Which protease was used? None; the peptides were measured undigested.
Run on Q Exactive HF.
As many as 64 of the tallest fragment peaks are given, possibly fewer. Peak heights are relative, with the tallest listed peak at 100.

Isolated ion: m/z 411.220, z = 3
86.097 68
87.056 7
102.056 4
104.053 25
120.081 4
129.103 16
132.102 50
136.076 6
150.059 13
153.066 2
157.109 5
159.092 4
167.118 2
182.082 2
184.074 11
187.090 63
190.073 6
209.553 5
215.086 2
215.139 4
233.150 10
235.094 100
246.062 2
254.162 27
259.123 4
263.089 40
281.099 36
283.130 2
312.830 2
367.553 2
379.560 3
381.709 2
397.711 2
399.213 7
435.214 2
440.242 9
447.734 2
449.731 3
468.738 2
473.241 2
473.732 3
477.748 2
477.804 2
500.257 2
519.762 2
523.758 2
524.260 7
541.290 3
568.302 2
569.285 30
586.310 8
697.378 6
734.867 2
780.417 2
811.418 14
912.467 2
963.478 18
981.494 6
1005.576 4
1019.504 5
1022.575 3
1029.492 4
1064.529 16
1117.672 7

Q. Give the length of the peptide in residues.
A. It has 10 residues.

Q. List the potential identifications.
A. RPWEKNSTTL 0.99

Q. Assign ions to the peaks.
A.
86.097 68 imm L/I
87.056 7 imm N
102.056 4 imm E
104.053 25 n/a
120.081 4 n/a
129.103 16 n/a
132.102 50 y1
136.076 6 n/a
150.059 13 n/a
153.066 2 n/a
157.109 5 n/a
159.092 4 imm W
167.118 2 n/a
182.082 2 n/a
184.074 11 n/a
187.090 63 n/a
190.073 6 n/a
209.553 5 n/a
215.086 2 n/a
215.139 4 y2-H2O
233.150 10 y2
235.094 100 n/a
246.062 2 n/a
254.162 27 b2
259.123 4 n/a
263.089 40 n/a
281.099 36 n/a
283.130 2 n/a
312.830 2 n/a
367.553 2 n/a
379.560 3 n/a
381.709 2 n/a
397.711 2 n/a
399.213 7 n/a
435.214 2 n/a
440.242 9 b3
447.734 2 n/a
449.731 3 b7²⁺
468.738 2 n/a
473.241 2 n/a
473.732 3 n/a
477.748 2 n/a
477.804 2 n/a
500.257 2 b8²⁺
519.762 2 n/a
523.758 2 n/a
524.260 7 n/a
541.290 3 a4
568.302 2 n/a
569.285 30 b4
586.310 8 n/a
697.378 6 b5
734.867 2 n/a
780.417 2 n/a
811.418 14 b6
912.467 2 n/a
963.478 18 n/a
981.494 6 b8-H2O
1005.576 4 n/a
1019.504 5 n/a
1022.575 3 n/a
1029.492 4 n/a
1064.529 16 n/a
1117.672 7 n/a

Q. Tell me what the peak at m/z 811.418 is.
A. m/z 811.418 corresponds to b6, i.e. the first 6 residues (RPWEKN), charge 1+.

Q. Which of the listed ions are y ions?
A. y1 and y2.

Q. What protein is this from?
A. Vasodilator-stimulated phosphoprotein (VASP, P50552), residues 308 to 317.

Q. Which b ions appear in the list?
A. b2, b3, b4, b5, b6, b7 and b8.